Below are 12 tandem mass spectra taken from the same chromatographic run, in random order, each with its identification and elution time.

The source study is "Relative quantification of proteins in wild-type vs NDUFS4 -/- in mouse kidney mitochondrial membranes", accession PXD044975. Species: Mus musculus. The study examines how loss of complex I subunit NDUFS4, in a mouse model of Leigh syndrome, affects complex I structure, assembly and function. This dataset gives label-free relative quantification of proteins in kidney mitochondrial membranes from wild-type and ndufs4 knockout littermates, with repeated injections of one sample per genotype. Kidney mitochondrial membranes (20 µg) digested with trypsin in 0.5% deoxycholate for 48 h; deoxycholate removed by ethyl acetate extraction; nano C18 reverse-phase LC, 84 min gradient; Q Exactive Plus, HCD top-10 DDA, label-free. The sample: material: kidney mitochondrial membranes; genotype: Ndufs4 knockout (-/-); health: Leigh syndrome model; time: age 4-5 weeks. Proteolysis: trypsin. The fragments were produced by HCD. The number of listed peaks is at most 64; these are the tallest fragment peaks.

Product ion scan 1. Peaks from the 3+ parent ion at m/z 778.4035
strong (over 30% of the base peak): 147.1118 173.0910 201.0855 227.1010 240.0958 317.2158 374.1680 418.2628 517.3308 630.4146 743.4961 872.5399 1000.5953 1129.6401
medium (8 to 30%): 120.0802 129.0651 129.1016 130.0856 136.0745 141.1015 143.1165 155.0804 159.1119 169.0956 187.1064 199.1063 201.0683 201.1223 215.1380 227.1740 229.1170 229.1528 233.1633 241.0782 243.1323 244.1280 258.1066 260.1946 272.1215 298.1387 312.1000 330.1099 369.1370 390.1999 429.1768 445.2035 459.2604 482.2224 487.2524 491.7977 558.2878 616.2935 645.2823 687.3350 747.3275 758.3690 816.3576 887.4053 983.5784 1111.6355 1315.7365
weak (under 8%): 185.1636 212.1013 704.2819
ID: AEAPEFIEMSVEQEILVTGIK [secure, 99%]
Annotated peaks: 147.1118 (y1), 260.1946 (y2), 317.2158 (y3), 159.1119 (y3^2+), 418.2628 (y4), 517.3308 (y5), 630.4146 (y6), 743.4961 (y7), 872.5399 (y8), 1000.5953 (y9), 1129.6401 (y10), 1315.7365 (y12), 201.0855 (b2), 272.1215 (b3), 645.2823 (b6), 758.3690 (b7), 887.4053 (b8), 129.1016 (y1-H2O), 130.0856 (y1-NH3), 201.1223 (y4-NH3^2+), 983.5784 (y9-NH3), 491.7977 (y9-H2O^2+), 1111.6355 (y10-H2O), 173.0910 (a2), 244.1280 (a3), 141.1015 (int AP-CO), 169.0956 (int AP), 187.1064 (int SV), 199.1063 (int PE-CO), 215.1380 (int IE-CO), 227.1010 (int PE), 227.1740 (int IL), 229.1170 (int VE), 240.0958 (int EQ-H2O), 243.1323 (int IE), 258.1066 (int EQ), 298.1387 (int EAP), 374.1680 (int PEF), 390.1999 (int EFI), 445.2035 (int APEF), 487.2524 (int PEFI), 616.2935 (int PEFIE), 747.3275 (int PEFIEM), 120.0802 (immonium F)
Retention time: 69.5 min

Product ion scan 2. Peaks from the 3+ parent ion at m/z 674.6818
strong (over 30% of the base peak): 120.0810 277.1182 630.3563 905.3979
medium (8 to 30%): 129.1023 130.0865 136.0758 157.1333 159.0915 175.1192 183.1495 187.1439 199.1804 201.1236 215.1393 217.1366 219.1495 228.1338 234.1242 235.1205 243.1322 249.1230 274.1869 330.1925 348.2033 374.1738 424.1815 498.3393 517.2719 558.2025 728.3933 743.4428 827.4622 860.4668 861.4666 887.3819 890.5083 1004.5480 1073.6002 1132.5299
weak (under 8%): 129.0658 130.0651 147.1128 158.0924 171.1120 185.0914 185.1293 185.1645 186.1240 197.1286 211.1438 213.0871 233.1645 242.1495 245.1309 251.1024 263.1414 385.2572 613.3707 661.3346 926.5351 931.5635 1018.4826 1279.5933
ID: HPIPSEEDINFILNEVR [secure, 99%]
Annotated peaks: 175.1192 (y1), 274.1869 (y2), 517.2719 (y4), 630.3563 (y5), 743.4428 (y6), 890.5083 (y7), 1004.5480 (y8), 235.1205 (b2), 348.2033 (b3), 661.3346 (b6), 905.3979 (b8), 1018.4826 (b9), 1132.5299 (b10), 1279.5933 (b11), 158.0924 (y1-NH3), 330.1925 (b3-H2O), 887.3819 (b8-H2O), 183.1495 (int PI-CO), 185.0914 (int PS), 211.1438 (int PI), 228.1338 (int IN), 558.2025 (int PSEED), 120.0810 (immonium F)
Retention time: 58.2 min

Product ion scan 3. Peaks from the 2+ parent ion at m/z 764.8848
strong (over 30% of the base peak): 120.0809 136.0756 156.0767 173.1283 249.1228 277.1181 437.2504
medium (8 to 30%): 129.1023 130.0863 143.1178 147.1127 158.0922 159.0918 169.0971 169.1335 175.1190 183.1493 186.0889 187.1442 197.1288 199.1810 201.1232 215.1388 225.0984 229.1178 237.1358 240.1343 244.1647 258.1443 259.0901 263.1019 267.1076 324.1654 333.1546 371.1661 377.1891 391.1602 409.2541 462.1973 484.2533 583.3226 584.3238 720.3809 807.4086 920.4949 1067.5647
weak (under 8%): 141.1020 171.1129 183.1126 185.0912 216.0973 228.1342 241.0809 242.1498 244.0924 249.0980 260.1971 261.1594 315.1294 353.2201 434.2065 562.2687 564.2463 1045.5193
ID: FENAFLSHVISQH [secure, 99%]
Annotated peaks: 156.0767 (y1), 371.1661 (y3), 484.2533 (y4), 583.3226 (y5), 720.3809 (y6), 807.4086 (y7), 920.4949 (y8), 1067.5647 (y9), 277.1181 (b2), 391.1602 (b3), 462.1973 (b4), 1045.5193 (b9), 267.1076 (y2-NH3), 249.1228 (a2), 434.2065 (a4), 158.0922 (int NA-CO), 173.1283 (int LS-CO), 183.1126 (int LS-H2O), 186.0889 (int NA), 201.1232 (int LS), 216.0973 (int SQ), 225.0984 (int SH), 237.1358 (int HV), 244.0924 (int EN), 261.1594 (int FL), 315.1294 (int ENA), 324.1654 (int SHV), 333.1546 (int NAF), 437.2504 (int LSHV), 120.0809 (immonium F)
Retention time: 47.0 min

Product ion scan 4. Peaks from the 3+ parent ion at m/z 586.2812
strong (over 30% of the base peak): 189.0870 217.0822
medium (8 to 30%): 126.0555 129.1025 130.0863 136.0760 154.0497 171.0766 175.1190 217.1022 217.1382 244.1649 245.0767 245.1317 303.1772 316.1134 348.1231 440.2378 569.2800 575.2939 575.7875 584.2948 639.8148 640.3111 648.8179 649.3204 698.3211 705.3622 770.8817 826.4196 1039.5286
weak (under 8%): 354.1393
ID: SEMLEQNVKEEHQR [secure, 99%]
Annotated peaks: 175.1190 (y1), 303.1772 (y2), 440.2378 (y3), 569.2800 (y4), 698.3211 (y5), 826.4196 (y6), 1039.5286 (y8), 584.2948 (y9^2+), 648.8179 (y10^2+), 705.3622 (y11^2+), 770.8817 (y12^2+), 217.0822 (b2), 348.1231 (b3), 575.2939 (y9-H2O^2+), 575.7875 (y9-NH3^2+), 639.8148 (y10-H2O^2+), 640.3111 (y10-NH3^2+), 189.0870 (a2), 217.1382 (int ML-CO), 245.1317 (int ML), 649.3204 (y10^2+ 13C)
Retention time: 16.8 min

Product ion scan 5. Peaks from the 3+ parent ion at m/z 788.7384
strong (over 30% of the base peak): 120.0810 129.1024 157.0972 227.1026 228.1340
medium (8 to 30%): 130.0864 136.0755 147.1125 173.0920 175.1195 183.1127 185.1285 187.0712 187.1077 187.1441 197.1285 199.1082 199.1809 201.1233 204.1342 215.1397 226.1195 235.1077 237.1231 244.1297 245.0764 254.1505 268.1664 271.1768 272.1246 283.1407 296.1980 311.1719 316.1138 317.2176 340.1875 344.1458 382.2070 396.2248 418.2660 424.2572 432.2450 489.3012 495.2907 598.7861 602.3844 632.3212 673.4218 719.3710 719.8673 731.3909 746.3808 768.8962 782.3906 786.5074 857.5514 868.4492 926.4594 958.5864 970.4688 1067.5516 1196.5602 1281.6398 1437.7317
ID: VGAATLADEVGVDVAQHVAEDLGK [secure, 99%]
Annotated peaks: 147.1125 (y1), 204.1342 (y2), 317.2176 (y3), 432.2450 (y4), 632.3212 (y6), 731.3909 (y7), 868.4492 (y8), 1067.5516 (y10), 1281.6398 (y12), 1437.7317 (y14), 719.3710 (y14^2+), 768.8962 (y15^2+), 926.4594 (y18^2+), 157.0972 (b2), 228.1340 (b3), 130.0864 (y1-NH3), 187.1077 (y2-NH3), 382.2070 (b5-H2O), 495.2907 (b6-H2O), 129.1024 (a2), 226.1195 (int AAT-H2O), 244.1297 (int AAT), 272.1246 (int GVD), 316.1138 (int ADE), 344.1458 (int DEV), 719.8673 (y14^2+ 13C)
Retention time: 66.2 min

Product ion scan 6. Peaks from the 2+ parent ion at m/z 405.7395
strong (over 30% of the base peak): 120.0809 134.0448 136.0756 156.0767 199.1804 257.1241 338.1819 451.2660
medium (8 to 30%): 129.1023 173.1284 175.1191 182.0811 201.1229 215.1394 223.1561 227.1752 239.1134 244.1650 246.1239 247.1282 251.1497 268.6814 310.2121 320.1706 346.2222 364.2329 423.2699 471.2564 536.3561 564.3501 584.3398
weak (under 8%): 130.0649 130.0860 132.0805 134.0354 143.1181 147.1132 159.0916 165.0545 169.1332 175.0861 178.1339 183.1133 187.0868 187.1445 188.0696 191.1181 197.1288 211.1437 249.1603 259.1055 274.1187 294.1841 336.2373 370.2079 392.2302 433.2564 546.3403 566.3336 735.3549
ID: SIHIILD [probable, 95%]
Annotated peaks: 134.0448 (y1), 247.1282 (y2), 201.1229 (b2), 338.1819 (b3), 451.2660 (b4), 564.3501 (b5), 183.1133 (b2-H2O), 320.1706 (b3-H2O), 433.2564 (b4-H2O), 546.3403 (b5-H2O), 173.1284 (a2), 423.2699 (a4), 536.3561 (a5), 364.2329 (int IHI)
Retention time: 37.5 min

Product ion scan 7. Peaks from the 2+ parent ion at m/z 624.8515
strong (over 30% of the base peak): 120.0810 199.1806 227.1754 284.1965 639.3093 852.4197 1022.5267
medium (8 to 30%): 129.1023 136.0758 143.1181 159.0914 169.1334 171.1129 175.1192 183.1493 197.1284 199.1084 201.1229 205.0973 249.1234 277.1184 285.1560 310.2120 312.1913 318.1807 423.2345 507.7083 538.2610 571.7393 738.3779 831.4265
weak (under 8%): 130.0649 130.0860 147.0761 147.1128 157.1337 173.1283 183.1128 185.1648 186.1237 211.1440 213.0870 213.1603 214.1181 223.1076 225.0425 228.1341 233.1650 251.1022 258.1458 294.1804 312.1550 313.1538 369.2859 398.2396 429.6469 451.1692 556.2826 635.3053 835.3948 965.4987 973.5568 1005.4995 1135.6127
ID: LLGINVTDFTR [secure, 99%]
Annotated peaks: 175.1192 (y1), 423.2345 (y3), 538.2610 (y4), 639.3093 (y5), 738.3779 (y6), 852.4197 (y7), 965.4987 (y8), 1022.5267 (y9), 1135.6127 (y10), 227.1754 (b2), 284.1965 (b3), 835.3948 (y7-NH3), 1005.4995 (y9-NH3), 199.1806 (a2), 143.1181 (int LG-CO), 171.1129 (int LG), 173.1283 (int VT-CO), 183.1128 (int VT-H2O), 186.1237 (int NV-CO), 201.1229 (int VT), 214.1181 (int NV), 228.1341 (int IN), 249.1234 (int FT), 285.1560 (int GIN), 398.2396 (int LGIN), 120.0810 (immonium F)
Retention time: 53.1 min

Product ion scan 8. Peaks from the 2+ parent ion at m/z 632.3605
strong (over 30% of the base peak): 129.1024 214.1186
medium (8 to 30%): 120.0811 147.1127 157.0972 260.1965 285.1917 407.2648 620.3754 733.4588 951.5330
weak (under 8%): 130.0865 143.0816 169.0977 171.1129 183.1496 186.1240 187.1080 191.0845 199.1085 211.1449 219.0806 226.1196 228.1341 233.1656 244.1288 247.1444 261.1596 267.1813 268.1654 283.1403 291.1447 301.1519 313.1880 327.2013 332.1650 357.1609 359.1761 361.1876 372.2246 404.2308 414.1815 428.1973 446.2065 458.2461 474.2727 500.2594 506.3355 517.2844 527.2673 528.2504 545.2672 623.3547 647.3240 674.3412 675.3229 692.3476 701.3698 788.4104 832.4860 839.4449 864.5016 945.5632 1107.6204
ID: GVGVSMLNVFLK [secure, 99%]
Annotated peaks: 147.1127 (y1), 260.1965 (y2), 407.2648 (y3), 506.3355 (y4), 620.3754 (y5), 733.4588 (y6), 864.5016 (y7), 951.5330 (y8), 1107.6204 (y10), 157.0972 (b2), 214.1186 (b3), 313.1880 (b4), 130.0865 (y1-NH3), 839.4449 (b9-H2O), 129.1024 (a2), 186.1240 (a3), 285.1917 (a4), 623.3547 (precursor-H2O^2+), 169.0977 (int VS-H2O), 187.1080 (int VS), 191.0845 (int SM-CO), 219.0806 (int SM), 226.1196 (int GVS-H2O), 228.1341 (int LN), 233.1656 (int FL-CO), 244.1288 (int GVS), 247.1444 (int VF), 261.1596 (int FL), 327.2013 (int LNV), 332.1650 (int SML), 359.1761 (int MLN), 361.1876 (int NVF), 446.2065 (int SMLN), 458.2461 (int MLNV), 474.2727 (int LNVF), 120.0811 (immonium F)
Retention time: 60.5 min

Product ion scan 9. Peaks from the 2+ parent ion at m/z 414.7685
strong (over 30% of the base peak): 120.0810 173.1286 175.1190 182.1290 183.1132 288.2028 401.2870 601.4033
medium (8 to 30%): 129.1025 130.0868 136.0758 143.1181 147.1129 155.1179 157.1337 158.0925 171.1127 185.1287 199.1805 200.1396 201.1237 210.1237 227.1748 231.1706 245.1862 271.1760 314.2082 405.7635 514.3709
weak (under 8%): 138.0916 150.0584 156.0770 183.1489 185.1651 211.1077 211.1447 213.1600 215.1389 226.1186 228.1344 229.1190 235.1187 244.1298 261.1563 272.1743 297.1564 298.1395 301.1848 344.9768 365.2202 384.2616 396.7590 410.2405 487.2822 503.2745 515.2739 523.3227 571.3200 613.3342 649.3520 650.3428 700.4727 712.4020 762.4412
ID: QVSLLIR [secure, 99%]
Annotated peaks: 175.1190 (y1), 288.2028 (y2), 401.2870 (y3), 514.3709 (y4), 601.4033 (y5), 700.4727 (y6), 228.1344 (b2), 158.0925 (y1-NH3), 271.1760 (y2-NH3), 384.2616 (y3-NH3), 210.1237 (b2-H2O), 211.1077 (b2-NH3), 297.1564 (b3-H2O), 298.1395 (b3-NH3), 410.2405 (b4-H2O), 523.3227 (b5-H2O), 200.1396 (a2), 405.7635 (precursor-H2O^2+), 173.1286 (int SL-CO), 183.1132 (int SL-H2O), 199.1805 (int LL-CO), 201.1237 (int SL), 227.1748 (int LL), 314.2082 (int SLL)
Retention time: 33.7 min

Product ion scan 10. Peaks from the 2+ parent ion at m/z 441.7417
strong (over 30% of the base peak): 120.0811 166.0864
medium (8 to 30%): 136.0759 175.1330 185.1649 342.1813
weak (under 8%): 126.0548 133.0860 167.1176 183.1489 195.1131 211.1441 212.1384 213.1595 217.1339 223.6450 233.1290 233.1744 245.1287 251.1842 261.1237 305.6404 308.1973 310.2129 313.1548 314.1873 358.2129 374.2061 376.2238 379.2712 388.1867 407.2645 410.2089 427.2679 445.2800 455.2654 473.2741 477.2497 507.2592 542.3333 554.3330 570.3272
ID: LVYPPFF [probable, 95%]
Annotated peaks: 166.0864 (y1), 313.1548 (y2), 410.2089 (y3), 507.2592 (y4), 213.1595 (b2), 376.2238 (b3), 473.2741 (b4), 570.3272 (b5), 358.2129 (b3-H2O), 455.2654 (b4-H2O), 185.1649 (a2), 445.2800 (a4), 542.3333 (a5), 167.1176 (int PP-CO), 195.1131 (int PP), 217.1339 (int PF-CO), 233.1290 (int YP-CO), 245.1287 (int PF), 261.1237 (int YP), 342.1813 (int PPF), 120.0811 (immonium F), 136.0759 (immonium Y)
Retention time: 66.3 min

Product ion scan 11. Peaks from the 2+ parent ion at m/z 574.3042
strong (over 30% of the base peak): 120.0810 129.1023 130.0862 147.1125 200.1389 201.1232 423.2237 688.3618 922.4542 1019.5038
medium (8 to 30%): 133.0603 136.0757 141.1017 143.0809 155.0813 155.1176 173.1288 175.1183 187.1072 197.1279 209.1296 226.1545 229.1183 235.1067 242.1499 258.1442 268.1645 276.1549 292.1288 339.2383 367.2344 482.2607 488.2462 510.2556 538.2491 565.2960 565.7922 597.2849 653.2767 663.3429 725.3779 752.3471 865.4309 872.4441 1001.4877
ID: KPGLVDDFEK [secure, 99%]
Annotated peaks: 147.1125 (y1), 276.1549 (y2), 423.2237 (y3), 538.2491 (y4), 653.2767 (y5), 752.3471 (y6), 865.4309 (y7), 922.4542 (y8), 1019.5038 (y9), 510.2556 (y9^2+), 226.1545 (b2), 725.3779 (b7), 872.4441 (b8), 1001.4877 (b9), 129.1023 (y1-H2O), 130.0862 (y1-NH3), 258.1442 (y2-H2O), 209.1296 (b2-NH3), 565.2960 (precursor-H2O^2+), 565.7922 (precursor-NH3^2+), 155.0813 (int PG), 268.1645 (int PGL), 367.2344 (int PGLV), 482.2607 (int PGLVD), 597.2849 (int PGLVDD), 120.0810 (immonium F)
Retention time: 27.3 min

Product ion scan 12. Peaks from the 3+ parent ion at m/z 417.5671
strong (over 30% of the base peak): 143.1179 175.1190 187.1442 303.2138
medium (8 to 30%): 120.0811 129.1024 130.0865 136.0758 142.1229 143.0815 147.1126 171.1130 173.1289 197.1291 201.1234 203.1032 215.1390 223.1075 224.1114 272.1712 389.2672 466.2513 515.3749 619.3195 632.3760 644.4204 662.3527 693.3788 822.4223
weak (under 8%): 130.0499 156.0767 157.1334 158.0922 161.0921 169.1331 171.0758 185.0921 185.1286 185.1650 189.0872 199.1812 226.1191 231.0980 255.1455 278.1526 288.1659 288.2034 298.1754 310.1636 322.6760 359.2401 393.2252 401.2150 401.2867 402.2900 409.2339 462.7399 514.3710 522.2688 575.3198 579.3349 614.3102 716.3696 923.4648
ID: TLITENLGHPR [secure, 99%]
Annotated peaks: 175.1190 (y1), 272.1712 (y2), 409.2339 (y3), 466.2513 (y4), 579.3349 (y5), 693.3788 (y6), 822.4223 (y7), 923.4648 (y8), 575.3198 (y10^2+), 215.1390 (b2), 158.0922 (y1-NH3), 255.1455 (y2-NH3), 197.1291 (b2-H2O), 187.1442 (a2)
Retention time: 27.9 min